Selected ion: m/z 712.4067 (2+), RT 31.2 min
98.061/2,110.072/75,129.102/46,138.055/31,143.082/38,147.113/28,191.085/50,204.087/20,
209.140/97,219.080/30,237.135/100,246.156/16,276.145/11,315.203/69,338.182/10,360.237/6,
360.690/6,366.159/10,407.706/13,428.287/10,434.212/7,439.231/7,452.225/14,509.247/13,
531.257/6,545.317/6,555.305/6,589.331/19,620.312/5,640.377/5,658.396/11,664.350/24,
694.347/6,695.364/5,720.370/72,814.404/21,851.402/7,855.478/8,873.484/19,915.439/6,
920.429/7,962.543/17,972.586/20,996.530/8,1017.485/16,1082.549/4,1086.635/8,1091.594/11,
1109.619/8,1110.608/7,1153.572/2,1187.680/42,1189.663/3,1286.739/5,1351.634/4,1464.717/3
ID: HVTNPAFTKLPAK (prob. 0.99)
Modified residues: none; Precursor mass error: +0.4 ppm; Bond coverage: 8 of 12; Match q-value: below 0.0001; Source protein: SWI/SNF complex subunit SMARCC1 (Smarcc1, P97496); Species: Mus musculus; Measured neutral mass: 1422.799 Da
Explained peaks: 237.14 b2 | 209.14 a2 | 110.07 immonium H | 315.20 y3 | 129.10 y1-H2O | 1187.68 y11 | 147.11 y1 | 972.59 y9 | 452.23 b4 | 1091.59 b10-H2O | 658.40 int PAFTKL | 428.29 y4 | 338.18 b3 | 1109.62 b10 | 996.53 b9 | 1086.64 y10 | 851.40 b8-NH3 | 434.21 b4-H2O | 555.31 b10 2+ | 620.31 b6 | 1286.74 y12

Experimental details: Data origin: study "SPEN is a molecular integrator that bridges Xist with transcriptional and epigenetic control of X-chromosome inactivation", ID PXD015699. Species: Mus musculus. Sample details: material: nuclear extract; extract: GFP-trap immunoprecipitate. The peptides result from digestion with trypsin. The spectra come from Q Exactive HF-X, and fragmentation was by HCD.